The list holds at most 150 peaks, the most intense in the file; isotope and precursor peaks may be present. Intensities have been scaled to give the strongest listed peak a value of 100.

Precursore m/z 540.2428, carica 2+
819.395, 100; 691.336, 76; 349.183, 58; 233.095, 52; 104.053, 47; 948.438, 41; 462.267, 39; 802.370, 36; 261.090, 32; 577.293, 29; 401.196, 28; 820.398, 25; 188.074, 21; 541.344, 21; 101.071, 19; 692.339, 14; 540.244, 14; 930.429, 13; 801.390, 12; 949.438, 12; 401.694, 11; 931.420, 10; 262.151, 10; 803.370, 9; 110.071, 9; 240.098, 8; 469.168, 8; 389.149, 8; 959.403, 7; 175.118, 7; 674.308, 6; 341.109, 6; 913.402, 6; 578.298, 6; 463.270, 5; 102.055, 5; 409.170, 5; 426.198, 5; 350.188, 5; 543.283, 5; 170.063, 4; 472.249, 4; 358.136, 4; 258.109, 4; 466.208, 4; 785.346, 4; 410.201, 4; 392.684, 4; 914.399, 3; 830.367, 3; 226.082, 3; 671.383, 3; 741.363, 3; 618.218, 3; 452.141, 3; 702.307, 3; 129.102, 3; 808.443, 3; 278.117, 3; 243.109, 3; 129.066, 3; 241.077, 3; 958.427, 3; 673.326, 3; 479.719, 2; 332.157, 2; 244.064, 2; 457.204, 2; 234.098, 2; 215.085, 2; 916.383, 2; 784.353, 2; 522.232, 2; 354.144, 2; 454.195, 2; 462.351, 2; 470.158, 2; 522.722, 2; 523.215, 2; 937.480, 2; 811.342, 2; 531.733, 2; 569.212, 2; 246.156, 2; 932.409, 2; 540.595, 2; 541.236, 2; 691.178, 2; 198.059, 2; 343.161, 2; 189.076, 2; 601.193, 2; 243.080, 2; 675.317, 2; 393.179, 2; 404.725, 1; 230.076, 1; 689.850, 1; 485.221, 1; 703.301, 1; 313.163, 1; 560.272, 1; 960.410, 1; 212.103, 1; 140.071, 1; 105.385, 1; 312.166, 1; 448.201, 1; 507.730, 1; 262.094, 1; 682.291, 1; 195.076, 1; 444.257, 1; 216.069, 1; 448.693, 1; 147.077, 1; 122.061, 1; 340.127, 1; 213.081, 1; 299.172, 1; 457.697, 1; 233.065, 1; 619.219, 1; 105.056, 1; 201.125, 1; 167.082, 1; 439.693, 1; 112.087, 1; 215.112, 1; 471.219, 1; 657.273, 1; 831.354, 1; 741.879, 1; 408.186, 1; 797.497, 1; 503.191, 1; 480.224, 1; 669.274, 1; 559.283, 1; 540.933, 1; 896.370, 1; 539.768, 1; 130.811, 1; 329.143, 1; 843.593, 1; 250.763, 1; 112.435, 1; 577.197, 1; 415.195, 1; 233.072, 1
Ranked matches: {"MEQNDISSR": "99%"}
Theoretical neutral mass: 1078.4713 Da | Mass error: -0.3 ppm | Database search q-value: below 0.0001 | From protein: Phosphoribosyl-AMP cyclohydrolase (hisI, B2UPH1) | Taxon: Akkermansia muciniphila | Precursor neutral mass: 1078.471 Da
Ion assignments: 819.40 -> y(7), 691.34 -> y(6), 349.18 -> y(3), 233.10 -> a(2), 104.05 -> immonium M, 948.44 -> y(8), 462.27 -> y(4), 802.37 -> y(7)-NH3, 261.09 -> b(2), 577.29 -> y(5), 401.20 -> y(7)-H2O++, 820.40 -> y(7) iso1, 101.07 -> immonium Q, 692.34 -> y(6) iso1, 540.24 -> precursor++, 930.43 -> y(8)-H2O, 801.39 -> y(7)-H2O, 949.44 -> y(8) iso1, 401.69 -> y(7)-H2O++ iso1, 931.42 -> y(8)-NH3, 262.15 -> y(2), 803.37 -> y(7)-NH3 iso1, 240.10 -> int(EQ-H2O), 389.15 -> b(3), 175.12 -> y(1), 674.31 -> y(6)-NH3, 578.30 -> y(5) iso1, 463.27 -> y(4) iso1, 102.06 -> immonium E, 350.19 -> y(3) iso1, 358.14 -> int(QND), 258.11 -> int(EQ), 466.21 -> y(8)-NH3++, 410.20 -> y(7)++, 618.22 -> b(5), 243.11 -> int(QN), 673.33 -> y(6)-H2O, 332.16 -> y(3)-NH3, 234.10 -> a(2) iso1, 531.73 -> precursor-NH3++, 343.16 -> int(NDI), 601.19 -> b(5)-NH3, 243.08 -> b(2)-H2O, 675.32 -> y(6)-NH3 iso1, 230.08 -> int(ND), 560.27 -> y(5)-NH3, 262.09 -> b(2) iso1, 444.26 -> y(4)-H2O, 619.22 -> b(5) iso1, 105.06 -> immonium M iso1, 201.13 -> int(IS), 112.09 -> immonium R-NH3, 215.11 -> int(QN-CO), 471.22 -> int(QNDI), 503.19 -> b(4), 559.28 -> y(5)-H2O

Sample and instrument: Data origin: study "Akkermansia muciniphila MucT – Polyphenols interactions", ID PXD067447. The sample material stems from Akkermansia muciniphila ATCC BAA-835. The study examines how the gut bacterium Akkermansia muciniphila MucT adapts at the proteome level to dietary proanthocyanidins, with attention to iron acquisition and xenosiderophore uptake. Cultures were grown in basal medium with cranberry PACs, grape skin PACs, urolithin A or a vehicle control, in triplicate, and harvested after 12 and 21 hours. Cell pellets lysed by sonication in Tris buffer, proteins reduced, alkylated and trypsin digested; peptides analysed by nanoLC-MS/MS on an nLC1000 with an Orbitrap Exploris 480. Conditions of this sample: strain: MucT (ATCC BAA-835); material: cells; medium: basal medium; treatment: vehicle control; time: 12 h. Enzymatic digestion was performed using trypsin. The instrument was Orbitrap Exploris 480, and the fragmentation method was HCD.